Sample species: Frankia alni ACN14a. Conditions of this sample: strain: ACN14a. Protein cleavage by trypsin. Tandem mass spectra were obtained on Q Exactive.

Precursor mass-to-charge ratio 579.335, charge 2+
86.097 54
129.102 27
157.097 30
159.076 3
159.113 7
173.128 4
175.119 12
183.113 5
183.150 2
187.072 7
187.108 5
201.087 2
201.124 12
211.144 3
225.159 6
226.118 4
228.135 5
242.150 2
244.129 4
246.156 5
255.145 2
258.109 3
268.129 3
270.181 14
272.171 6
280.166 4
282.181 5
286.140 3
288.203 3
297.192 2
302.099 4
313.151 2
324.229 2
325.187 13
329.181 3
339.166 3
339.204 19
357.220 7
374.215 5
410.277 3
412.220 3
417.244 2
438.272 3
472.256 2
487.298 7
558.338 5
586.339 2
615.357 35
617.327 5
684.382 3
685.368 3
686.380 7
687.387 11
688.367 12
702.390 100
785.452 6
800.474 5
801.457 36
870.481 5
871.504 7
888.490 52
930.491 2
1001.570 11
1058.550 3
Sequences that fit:
1. GVLSVSGALQAR (confidence 99%)
Molecular formula: C49H88N16O16; Matched intensity: 75%; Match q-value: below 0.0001; Source protein: Argininosuccinate lyase (argH, Q0RFB3); Position in protein: 462-473; Protein's organism: Frankia alni; Measured neutral mass: 1156.655 Da
Peak assignments:
175.119,y1
246.156,y2
374.215,y3
487.298,y4
558.338,y5
615.357,y6
702.390,y7
801.457,y8
888.490,y9
1001.570,y10
157.097,b2
270.181,b3
684.382,y7-18
685.368,y7-17
870.481,y9-18
339.204,b4-18
438.272,b5-18
129.102,a2
159.113,internal SV-28
173.128,internal LS-28
183.113,internal LS-18
187.108,internal SV
201.124,internal LS
226.118,internal VSG-18
242.150,internal LQ
244.129,internal VSG
329.181,internal SGAL
86.097,Imm-L/I
Probably co-isolated: VGAELAAELER [z=2] - b3 228.135, y3 417.244, y5 617.327, y6 688.367, y8 930.491, y10 1058.550